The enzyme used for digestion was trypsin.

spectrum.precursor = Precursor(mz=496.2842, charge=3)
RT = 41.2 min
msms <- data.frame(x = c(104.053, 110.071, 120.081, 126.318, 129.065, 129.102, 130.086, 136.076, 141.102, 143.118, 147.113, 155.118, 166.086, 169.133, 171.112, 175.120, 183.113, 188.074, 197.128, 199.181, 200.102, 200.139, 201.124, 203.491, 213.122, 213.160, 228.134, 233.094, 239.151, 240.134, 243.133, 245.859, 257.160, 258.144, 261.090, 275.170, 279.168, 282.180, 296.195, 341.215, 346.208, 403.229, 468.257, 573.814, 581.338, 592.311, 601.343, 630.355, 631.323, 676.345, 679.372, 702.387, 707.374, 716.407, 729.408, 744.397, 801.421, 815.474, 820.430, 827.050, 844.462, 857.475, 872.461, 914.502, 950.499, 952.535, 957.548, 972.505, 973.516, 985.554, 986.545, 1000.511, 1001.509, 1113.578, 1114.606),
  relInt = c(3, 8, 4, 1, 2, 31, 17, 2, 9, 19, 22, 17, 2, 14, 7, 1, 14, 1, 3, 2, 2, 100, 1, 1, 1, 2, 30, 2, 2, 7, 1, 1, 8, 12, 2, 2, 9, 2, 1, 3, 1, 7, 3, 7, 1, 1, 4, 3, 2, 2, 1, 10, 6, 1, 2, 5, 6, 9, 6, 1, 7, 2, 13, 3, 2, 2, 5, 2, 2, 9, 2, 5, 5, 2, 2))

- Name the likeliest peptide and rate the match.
  NIIPVRDYLGAQK
Confidence: 0.99

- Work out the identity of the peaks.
  internal GA (129.065), y1-H2O (129.102), y1-NH3 (130.086), imm Y (136.076), internal LG-CO (143.118), y1 (147.113), internal PV-CO (169.133), internal LG (171.112), internal PV (197.128), internal AQ (200.102), a2 (200.139), b2 (228.134), y2-H2O (257.160), y2-NH3 (258.144), y2 (275.170), b3 (341.215), y3 (346.208), y4 (403.229), internal PVRD (468.257), y10++ (573.814), y11++ (630.355), y6 (679.372), internal PVRDYL (744.397), y8 (950.499)

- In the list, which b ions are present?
  b2 and b3.

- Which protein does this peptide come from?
  PorB subunit of pyruvate:flavodoxin oxidoreductase (porB, O68224, Helicobacter pylori), residues 266 to 278; it is shared, with other genes numbering 8.

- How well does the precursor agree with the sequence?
  Expected m/z 496.2841; deviation +0.3 ppm.